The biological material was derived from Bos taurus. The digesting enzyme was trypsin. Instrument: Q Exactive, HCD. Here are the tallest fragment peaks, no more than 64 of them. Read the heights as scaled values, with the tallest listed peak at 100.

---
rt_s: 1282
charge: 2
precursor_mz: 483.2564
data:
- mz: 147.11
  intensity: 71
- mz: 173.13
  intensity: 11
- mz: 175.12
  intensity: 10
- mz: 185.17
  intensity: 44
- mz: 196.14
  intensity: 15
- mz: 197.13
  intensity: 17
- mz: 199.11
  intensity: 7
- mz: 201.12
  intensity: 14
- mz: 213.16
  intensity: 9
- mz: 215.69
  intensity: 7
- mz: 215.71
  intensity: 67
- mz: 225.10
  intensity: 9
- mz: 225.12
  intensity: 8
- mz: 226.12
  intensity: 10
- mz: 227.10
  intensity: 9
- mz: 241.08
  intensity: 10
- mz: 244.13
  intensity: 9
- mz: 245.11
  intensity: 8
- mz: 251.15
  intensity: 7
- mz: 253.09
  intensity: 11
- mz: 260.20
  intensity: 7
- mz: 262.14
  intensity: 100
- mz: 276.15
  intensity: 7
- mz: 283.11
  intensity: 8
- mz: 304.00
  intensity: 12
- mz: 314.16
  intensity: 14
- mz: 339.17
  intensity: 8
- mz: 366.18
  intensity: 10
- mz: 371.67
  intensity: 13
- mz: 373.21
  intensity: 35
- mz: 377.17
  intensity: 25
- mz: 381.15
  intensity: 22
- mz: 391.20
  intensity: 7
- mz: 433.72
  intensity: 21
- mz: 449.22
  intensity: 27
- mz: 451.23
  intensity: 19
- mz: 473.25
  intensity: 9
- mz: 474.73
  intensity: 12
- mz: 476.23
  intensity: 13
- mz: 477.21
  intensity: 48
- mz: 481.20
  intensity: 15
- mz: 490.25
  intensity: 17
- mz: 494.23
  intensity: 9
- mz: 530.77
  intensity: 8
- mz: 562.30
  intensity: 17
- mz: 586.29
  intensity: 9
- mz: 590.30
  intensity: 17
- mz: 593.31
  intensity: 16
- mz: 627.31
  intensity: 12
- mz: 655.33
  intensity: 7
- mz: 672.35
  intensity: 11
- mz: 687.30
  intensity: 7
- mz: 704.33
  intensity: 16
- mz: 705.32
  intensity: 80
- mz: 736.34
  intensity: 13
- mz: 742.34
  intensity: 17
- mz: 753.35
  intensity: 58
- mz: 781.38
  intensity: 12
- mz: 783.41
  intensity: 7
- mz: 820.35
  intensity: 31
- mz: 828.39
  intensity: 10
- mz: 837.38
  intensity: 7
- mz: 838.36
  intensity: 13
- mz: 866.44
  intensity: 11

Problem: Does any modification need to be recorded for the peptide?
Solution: The answer is no.

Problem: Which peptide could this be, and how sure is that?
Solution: VLGAHDPEK - 95%

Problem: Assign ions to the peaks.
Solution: 147.11 y1, 276.15 y2, 373.21 y3, 753.35 y7, 866.44 y8, 433.72 y8++, 213.16 b2, 593.31 b6, 672.35 b7-H2O, 185.17 a2, 381.15 internal-GAHD

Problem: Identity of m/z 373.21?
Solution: What appears at m/z 373.21 is y3, namely the last 3 residues (PEK), charge 1+.

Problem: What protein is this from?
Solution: Sterol-4-alpha-carboxylate 3-dehydrogenase, decarboxylating (NSDHL, Q3ZBE9), residues 166 to 174.

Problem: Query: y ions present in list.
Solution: y1, y2, y3, y7 and y8.

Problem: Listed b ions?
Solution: b2 and b6.